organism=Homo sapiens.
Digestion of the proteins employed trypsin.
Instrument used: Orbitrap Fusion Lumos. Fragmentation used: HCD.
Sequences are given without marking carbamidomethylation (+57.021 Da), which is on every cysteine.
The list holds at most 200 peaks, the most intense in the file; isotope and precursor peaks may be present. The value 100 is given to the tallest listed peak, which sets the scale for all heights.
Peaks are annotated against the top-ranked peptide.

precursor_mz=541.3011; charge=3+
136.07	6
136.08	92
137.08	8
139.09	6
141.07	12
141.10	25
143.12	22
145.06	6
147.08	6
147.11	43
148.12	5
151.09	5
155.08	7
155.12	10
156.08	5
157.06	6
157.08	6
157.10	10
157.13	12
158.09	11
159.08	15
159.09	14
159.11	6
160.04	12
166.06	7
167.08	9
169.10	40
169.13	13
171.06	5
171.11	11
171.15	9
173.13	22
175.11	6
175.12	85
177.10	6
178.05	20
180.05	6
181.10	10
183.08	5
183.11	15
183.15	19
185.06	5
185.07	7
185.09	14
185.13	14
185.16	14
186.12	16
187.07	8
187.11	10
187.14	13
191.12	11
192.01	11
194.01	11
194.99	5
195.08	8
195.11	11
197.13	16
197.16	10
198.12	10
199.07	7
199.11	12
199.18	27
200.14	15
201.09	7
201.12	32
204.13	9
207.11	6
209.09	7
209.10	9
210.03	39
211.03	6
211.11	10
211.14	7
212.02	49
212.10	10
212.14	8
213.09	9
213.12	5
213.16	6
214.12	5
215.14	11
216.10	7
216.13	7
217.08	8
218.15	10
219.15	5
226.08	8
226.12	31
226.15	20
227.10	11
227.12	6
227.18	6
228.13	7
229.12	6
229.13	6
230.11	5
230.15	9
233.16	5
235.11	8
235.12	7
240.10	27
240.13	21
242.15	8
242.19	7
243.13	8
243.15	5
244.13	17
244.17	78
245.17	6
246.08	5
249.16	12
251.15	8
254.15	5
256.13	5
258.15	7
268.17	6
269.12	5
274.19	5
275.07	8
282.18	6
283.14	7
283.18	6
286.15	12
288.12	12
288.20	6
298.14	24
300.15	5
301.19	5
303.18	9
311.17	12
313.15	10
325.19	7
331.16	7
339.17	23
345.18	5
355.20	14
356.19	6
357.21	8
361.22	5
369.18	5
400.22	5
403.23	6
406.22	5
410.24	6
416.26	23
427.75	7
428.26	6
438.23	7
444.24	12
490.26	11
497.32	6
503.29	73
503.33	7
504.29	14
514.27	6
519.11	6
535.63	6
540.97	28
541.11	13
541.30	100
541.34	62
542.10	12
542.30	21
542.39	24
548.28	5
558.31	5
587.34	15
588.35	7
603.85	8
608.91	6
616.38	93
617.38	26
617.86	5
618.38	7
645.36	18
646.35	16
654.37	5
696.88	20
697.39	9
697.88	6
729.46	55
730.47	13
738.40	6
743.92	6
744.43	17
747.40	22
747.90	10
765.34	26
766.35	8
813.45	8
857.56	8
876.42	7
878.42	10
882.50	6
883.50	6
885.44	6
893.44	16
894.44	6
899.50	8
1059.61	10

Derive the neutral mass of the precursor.
Computed: 1620.881 Da. Method: (m/z − 1.00728) × 3.

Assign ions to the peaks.
| m/z | ion |
|---|---|
| 158.09 | y1-NH3 |
| 175.12 | y1 |
| 212.14 | b2-H2O |
| 213.12 | b2-NH3 |
| 230.15 | b2 |
| 243.15 | y4-H2O^2 |
| 286.15 | y2-NH3 |
| 288.12 | internal TGE |
| 303.18 | y2 |
| 313.15 | internal SDK-H2O |
| 331.16 | internal SDK |
| 357.21 | internal DKL |
| 416.26 | y3 |
| 444.24 | internal SDKL |
| 503.29 | y4 |
| 504.29 | y4 iso1 |
| 535.63 | precursor-NH3^3 |
| 541.30 | precursor^3 |
| 603.85 | y10^2 |
| 616.38 | y5 |
| 617.38 | y5 iso1 |
| 618.38 | y5 iso2 |
| 696.88 | y12^2 |
| 729.46 | y6 |
| 730.47 | y6 iso1 |
| 738.40 | y13-H2O^2 |
| 747.40 | y13^2 |
| 747.90 | y13^2 iso1 |
| 765.34 | b7 |
| 766.35 | b7 iso1 |
| 857.56 | y7 |
| 893.44 | b8 |
| 894.44 | b8 iso1 |
| 1059.61 | y9 |

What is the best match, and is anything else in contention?
KTGEFSDKLLSLQR (0.99)

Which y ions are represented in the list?
y1, y2, y3, y4, y5, y6, y7, y9, y10, y12 and y13.

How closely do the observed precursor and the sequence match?
Since the calculated m/z is 541.3018, the error works out to -1.3 ppm.

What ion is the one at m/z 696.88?
Identity of m/z 696.88: y12^2 - the last 12 residues (GEFSDKLLSLQR), charge 2+.